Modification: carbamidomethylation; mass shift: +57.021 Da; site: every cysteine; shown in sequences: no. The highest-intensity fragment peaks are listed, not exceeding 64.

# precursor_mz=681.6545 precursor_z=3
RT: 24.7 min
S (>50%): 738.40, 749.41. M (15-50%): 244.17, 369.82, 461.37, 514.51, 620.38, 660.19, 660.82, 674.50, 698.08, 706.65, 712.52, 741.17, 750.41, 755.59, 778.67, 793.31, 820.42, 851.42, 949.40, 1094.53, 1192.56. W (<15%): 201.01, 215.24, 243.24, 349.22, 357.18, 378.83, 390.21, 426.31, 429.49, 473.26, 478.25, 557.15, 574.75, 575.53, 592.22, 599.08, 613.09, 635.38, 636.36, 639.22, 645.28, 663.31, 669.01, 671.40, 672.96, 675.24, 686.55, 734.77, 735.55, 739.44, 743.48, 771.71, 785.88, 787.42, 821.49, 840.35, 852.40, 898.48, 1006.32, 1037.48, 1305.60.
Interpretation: RNTTFEAEGGELPYEAMK
Estimated probability: 99%
Mods: none
Precursor error: +0.1 ppm
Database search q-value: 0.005
Source protein: Protein unc-87 (unc-87, P37806)
Taxon: Caenorhabditis elegans
Order not shown by the fragments: R1-T4, G10-E11, P13-Y14, A16-K18
Interpreted peaks: {"738.40": "y6", "749.41": "b6", "820.42": "b7", "1094.53": "y10", "712.52": "y13(2+)", "369.82": "y6(2+)", "851.42": "y7", "1192.56": "b11", "949.40": "b8 or b17(2+)", "620.38": "b5", "750.41": "b6 M+1", "821.49": "b7 M+1", "739.44": "y6 M+1", "243.24": "a2", "478.25": "y4", "852.40": "y7 M+1", "426.31": "y7(2+)", "1305.60": "b12", "785.88": "y14(2+)", "349.22": "y3", "1037.48": "y9", "473.26": "b4"}

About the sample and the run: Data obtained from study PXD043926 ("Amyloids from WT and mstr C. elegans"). This one is from Caenorhabditis elegans. The study profiles the amyloid proteome of Caenorhabditis elegans, comparing wild-type (N2) worms with an mstr strain. Amyloids were enriched from young adult worms and analysed by bottom-up proteomics. Conditions of this sample: strain: N2; genotype: wild type; material: whole worms; time: young adult; extract: amyloid enrichment (water-recovered, NaCl-precipitated insoluble fraction). Enzyme: trypsin. Instrument used: Orbitrap Fusion Lumos. Fragmentation used: HCD. Low-resolution MS/MS; allow 0.5 m/z on fragment masses.